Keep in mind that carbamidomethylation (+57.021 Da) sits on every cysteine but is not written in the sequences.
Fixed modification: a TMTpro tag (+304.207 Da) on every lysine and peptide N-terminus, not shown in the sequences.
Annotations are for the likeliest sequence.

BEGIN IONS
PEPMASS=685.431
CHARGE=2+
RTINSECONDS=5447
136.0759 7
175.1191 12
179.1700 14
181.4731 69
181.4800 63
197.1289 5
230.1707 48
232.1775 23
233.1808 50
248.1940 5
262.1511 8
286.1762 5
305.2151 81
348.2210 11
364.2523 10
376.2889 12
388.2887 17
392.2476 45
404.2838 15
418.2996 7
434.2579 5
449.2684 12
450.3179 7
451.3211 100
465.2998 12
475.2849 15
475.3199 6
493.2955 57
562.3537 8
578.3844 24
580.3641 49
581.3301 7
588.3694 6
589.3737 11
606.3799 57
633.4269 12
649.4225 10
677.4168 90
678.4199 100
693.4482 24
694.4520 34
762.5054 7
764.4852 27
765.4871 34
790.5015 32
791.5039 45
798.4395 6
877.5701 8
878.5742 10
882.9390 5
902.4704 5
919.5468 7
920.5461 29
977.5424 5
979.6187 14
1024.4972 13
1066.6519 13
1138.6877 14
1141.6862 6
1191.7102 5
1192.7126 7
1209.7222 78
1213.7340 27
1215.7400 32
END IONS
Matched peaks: int TIA = 286.1762 | cleaved tag = 305.2151 | a(1) = 364.2523 | b(1) = 392.2476 | y(1) = 451.3211 | a(2) = 465.2998 | b(2)-H2O = 475.2849 | b(2) = 493.2955 | y(2)-H2O = 562.3537 | a(3) = 578.3844 | y(2) = 580.3641 | b(3)-H2O = 588.3694 | b(3) = 606.3799 | a(4) = 649.4225 | b(4) = 677.4168 | y(3) = 693.4482 | a(5) = 762.5054 | y(4) = 764.4852 | b(5) = 790.5015 | y(5) = 877.5701 | b(6) = 919.5468
Peptide matches:
#1 STIAIEK | confident, 99%
Elemental formula: C49[13C]14H110N10[15N]4O18
Monoisotopic mass: 1368.8474 Da
Bonds covered: 6 of 6
Observed mass: 1368.847 Da

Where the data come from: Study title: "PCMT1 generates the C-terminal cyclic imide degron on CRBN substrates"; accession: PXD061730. Organisms in this study: Homo sapiens and Mus musculus. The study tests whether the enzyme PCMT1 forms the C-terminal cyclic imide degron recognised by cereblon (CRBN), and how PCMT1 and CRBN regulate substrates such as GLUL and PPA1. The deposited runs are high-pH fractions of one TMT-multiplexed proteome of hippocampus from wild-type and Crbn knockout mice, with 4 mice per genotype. The sample: run type: fraction series; material: hippocampus; tmt channels: wild type and Crbn knockout mice (4 each); fraction: 10. For digestion, trypsin was used. Recorded with HCD fragmentation (instrument: Orbitrap Eclipse).